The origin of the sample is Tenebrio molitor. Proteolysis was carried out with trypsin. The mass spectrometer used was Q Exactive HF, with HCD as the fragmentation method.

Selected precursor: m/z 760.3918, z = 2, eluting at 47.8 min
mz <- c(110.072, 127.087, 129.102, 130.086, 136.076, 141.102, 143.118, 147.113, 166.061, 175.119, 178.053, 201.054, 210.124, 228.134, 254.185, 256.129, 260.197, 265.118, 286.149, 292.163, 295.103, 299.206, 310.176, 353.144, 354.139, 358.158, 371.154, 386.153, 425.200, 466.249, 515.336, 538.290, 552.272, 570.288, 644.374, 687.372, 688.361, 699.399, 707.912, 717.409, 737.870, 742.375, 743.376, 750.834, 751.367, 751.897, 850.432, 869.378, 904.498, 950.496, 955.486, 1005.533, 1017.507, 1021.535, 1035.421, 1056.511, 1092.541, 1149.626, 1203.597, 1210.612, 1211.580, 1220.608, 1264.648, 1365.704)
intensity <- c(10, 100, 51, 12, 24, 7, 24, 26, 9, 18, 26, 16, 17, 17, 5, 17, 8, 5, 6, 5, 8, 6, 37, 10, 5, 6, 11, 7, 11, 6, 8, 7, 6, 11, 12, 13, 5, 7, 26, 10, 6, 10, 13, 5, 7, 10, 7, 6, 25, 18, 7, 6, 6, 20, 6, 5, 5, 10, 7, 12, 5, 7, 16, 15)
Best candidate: [Carbamidomethyl]-PTDKAGNQLLDYK, medium
Observed mass: 1518.769 Da
Peak annotations:
147.113 → y1
310.176 → y2
425.200 → y3
538.290 → y4
950.496 → y8
1021.535 → y9
1149.626 → y10
1264.648 → y11
1365.704 → y12
256.129 → b2
371.154 → b3
570.288 → b5
1210.612 → b11
129.102 → y1-H2O
130.086 → y1-NH3
292.163 → y2-H2O
353.144 → b3-H2O
552.272 → b5-H2O
127.087 → a1
228.134 → a2
136.076 → imm(Y)